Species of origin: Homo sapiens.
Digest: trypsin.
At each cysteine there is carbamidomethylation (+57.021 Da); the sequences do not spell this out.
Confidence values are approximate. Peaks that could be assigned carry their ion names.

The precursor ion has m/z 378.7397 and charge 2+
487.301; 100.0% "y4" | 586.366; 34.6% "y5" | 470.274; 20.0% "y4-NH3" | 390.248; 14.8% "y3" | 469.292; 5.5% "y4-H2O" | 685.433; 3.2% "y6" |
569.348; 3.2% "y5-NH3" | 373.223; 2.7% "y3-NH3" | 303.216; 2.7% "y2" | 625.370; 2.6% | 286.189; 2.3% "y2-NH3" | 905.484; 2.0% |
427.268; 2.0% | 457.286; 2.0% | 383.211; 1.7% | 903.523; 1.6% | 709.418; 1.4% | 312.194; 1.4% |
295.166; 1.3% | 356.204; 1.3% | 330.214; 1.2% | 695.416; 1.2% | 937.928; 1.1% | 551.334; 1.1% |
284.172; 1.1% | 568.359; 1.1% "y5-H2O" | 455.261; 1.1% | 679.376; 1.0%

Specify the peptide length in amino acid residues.
Number of residues: 7.

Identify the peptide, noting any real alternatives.
AVVPSKR
Confidence in the match: almost certain